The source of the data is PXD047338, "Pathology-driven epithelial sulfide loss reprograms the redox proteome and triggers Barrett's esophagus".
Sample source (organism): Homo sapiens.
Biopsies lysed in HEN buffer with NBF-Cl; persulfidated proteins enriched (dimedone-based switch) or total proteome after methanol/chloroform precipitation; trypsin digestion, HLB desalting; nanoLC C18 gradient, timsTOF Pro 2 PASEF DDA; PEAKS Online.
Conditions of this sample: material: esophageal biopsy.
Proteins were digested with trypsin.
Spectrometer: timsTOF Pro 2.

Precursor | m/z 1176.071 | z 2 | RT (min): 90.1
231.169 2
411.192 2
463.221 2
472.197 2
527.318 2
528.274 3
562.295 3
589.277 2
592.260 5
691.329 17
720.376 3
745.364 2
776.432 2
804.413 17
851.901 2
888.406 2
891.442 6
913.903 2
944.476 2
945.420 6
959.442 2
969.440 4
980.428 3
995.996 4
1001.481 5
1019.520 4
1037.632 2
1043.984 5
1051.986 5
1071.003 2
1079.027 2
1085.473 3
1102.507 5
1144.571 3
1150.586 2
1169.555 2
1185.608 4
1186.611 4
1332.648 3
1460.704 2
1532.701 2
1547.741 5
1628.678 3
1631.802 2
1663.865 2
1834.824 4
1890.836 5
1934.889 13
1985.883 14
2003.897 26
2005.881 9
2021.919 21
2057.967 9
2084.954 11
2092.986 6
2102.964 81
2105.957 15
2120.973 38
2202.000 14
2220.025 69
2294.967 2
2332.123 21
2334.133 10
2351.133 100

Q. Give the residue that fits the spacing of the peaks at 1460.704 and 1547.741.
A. They sit 87.037 apart, and that matches serine (S) (residue mass 87.032).

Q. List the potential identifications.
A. VLYDAELSQM[Oxidation]QTHVSDTSVVL (confident, 99%)

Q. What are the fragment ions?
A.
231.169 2 y2
411.192 2 none
463.221 2 int(LYDA)
472.197 2 none
527.318 2 none
528.274 3 none
562.295 3 b5
589.277 2 none
592.260 5 none
691.329 17 b6
720.376 3 y7
745.364 2 none
776.432 2 none
804.413 17 b7
851.901 2 none
888.406 2 none
891.442 6 b8
913.903 2 none
944.476 2 none
945.420 6 none
959.442 2 b17-NH3 2+
969.440 4 none
980.428 3 none
995.996 4 none
1001.481 5 b9-H2O
1019.520 4 b9
1037.632 2 none
1043.984 5 none
1051.986 5 b19-H2O 2+
1071.003 2 none
1079.027 2 none
1085.473 3 none
1102.507 5 none
1144.571 3 none
1150.586 2 none
1169.555 2 none
1185.608 4 y11
1186.611 4 y11 iso1
1332.648 3 y12
1460.704 2 y13
1532.701 2 b13
1547.741 5 y14
1628.678 3 none
1631.802 2 b14
1663.865 2 none
1834.824 4 none
1890.836 5 none
1934.889 13 b17
1985.883 14 none
2003.897 26 b18-H2O
2005.881 9 none
2021.919 21 b18
2057.967 9 none
2084.954 11 none
2092.986 6 a19
2102.964 81 b19-H2O
2105.957 15 none
2120.973 38 b19
2202.000 14 b20-H2O
2220.025 69 b20
2294.967 2 none
2332.123 21 none
2334.133 10 none
2351.133 100 precursor

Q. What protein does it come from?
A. Keratin, type II cytoskeletal 4 (KRT4, P19013), residues 274 to 294.

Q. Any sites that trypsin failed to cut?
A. No site was missed.

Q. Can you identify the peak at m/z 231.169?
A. The ion observed at m/z 231.169 is y2. It represents the last 2 residues (VL), charge 1+.